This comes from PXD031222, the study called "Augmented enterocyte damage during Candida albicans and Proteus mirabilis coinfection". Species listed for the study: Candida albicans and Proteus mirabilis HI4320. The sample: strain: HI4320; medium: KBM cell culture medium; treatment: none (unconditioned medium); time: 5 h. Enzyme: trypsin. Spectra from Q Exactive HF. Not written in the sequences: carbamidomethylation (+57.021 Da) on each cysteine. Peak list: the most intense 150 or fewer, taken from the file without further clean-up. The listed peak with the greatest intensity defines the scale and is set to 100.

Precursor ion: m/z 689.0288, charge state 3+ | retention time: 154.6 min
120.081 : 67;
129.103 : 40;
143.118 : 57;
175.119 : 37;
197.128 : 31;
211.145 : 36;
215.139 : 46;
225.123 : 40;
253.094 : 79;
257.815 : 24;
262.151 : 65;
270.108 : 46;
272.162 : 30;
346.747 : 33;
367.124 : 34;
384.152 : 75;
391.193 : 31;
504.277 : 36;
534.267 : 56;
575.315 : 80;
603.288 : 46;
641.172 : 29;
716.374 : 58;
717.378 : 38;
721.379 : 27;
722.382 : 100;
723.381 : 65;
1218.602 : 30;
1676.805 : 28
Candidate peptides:
#1 DHPLASLLPGDNLFAIESR: 0.99
PTMs: none | Precursor error: +0.3 ppm | Share of listed intensity explained: 72% | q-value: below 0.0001 | Source protein: Bifunctional aspartokinase/homoserine dehydrogenase (metL, B4F180) | Organism: Proteus mirabilis | Neutral mass: 2064.065 Da | Residues the ladder does not order: D1-H2, P3-A5, S6-L8, P9-L13
Annotation:
ion	m/z
immonium F	120.081
y1	175.119
PL internal	211.145
b2	253.094
y2	262.151
PGD internal	270.108
LAS internal	272.162
PGDN internal	384.152
y3	391.193
y4	504.277
b5	534.267
y5	575.315
b6-18	603.288
b7-18	716.374
b7-18 isotope	717.378
y6	722.382
y6 isotope	723.381
y11	1218.602